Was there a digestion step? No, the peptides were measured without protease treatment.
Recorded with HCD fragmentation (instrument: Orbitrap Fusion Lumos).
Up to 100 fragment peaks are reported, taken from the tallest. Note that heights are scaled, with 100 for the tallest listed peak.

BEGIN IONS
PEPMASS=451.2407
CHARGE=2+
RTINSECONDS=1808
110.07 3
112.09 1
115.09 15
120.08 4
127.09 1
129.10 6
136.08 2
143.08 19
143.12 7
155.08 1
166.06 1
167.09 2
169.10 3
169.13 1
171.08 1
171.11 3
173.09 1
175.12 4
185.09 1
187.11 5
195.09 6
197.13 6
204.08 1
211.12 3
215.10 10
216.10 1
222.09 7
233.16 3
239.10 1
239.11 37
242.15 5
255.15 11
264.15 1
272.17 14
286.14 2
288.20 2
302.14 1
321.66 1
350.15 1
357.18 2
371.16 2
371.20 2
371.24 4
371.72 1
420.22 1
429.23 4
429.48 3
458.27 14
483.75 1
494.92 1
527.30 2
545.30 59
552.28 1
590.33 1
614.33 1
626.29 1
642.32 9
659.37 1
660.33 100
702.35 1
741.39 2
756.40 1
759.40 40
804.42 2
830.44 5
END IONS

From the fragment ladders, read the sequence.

The precursor sits at m/z 451.2407 with charge 2+, so the neutral mass is 900.467 Da.

y series, read from the C-terminus, beginning at water plus a proton (19.018):
y1 175.12: +156.10 = R
y2 272.17: +97.05 = P
y3 371.24: +99.07 = V
y4 458.27: +87.03 = S
y5 545.30: +87.03 = S
y6 660.33: +115.03 = D
y7 759.40: +99.07 = V
y8 830.44: +71.04 = A
Remaining mass between the last y ion and MH+: 71.03 = A

b ions read from the N-terminal end; the starting point is a proton (1.007):
b2 143.08: +142.07 = perhaps A + A
b3 242.15: +99.07 = V
b4 357.18: +115.03 = D

Match: AAVDSSVPR, calculated mass 900.466 Da.

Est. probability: 99%
What each peak is: 175.12 (y1) | 272.17 (y2) | 371.24 (y3) | 458.27 (y4) | 545.30 (y5) | 660.33 (y6) | 759.40 (y7) | 830.44 (y8) | 143.08 (b2) | 242.15 (b3) | 357.18 (b4) | 255.15 (y2-NH3) | 527.30 (y5-H2O) | 264.15 (y5-H2O²⁺) | 642.32 (y6-H2O) | 321.66 (y6-H2O²⁺) | 741.39 (y7-H2O) | 371.20 (y7-H2O²⁺) | 115.09 (a2) | 143.12 (internal-AV-CO) | 169.10 (internal-SV-H2O) | 169.13 (internal-VP-CO) | 171.11 (internal-AV) | 187.11 (internal-SV) | 197.13 (internal-VP) | 215.10 (internal-VD) | 286.14 (internal-AVD) | 302.14 (internal-VDS) | 112.09 (R-NH3 immonium)